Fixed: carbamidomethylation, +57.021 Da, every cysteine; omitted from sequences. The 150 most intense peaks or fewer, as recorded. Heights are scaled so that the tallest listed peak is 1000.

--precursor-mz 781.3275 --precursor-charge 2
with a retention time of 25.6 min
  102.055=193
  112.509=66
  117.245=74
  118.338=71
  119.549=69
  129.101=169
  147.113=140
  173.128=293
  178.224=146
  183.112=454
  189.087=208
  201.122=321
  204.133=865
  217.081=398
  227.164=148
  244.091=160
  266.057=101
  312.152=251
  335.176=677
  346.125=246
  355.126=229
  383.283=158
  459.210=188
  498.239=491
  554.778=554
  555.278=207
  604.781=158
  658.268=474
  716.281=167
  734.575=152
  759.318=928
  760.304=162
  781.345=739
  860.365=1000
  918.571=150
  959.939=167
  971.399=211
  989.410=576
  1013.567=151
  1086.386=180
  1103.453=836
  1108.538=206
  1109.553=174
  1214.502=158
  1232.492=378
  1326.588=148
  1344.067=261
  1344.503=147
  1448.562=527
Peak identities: 147.113 [y1]; 204.133 [y2]; 335.176 [y3]; 498.239 [y4]; 658.268 [y5]; 759.318 [y6]; 860.365 [y7]; 989.410 [y8]; 1103.453 [y9]; 1232.492 [y10]; 1448.562 [y12]; 201.122 [b2]; 459.210 [b4]; 129.101 [y1-H2O]; 971.399 [y8-H2O]; 1344.503 [y11-NH3]; 716.281 [y12-NH3++]; 183.112 [b2-H2O]; 312.152 [b3-H2O]; 173.128 [a2]; 189.087 [internal SE-CO]; 217.081 [internal SE]; 244.091 [internal EN]; 346.125 [internal SEE]; 102.055 [E immonium]
Likeliest peptide: ISEENETTCYMGK [99%]
Mass error: -2.0 ppm; Cleavages seen: 12 of 12; Residues the ladder does not order: none

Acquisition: The sample: run type: standard. Fragmentation was done with HCD. The peptides are synthetic standards.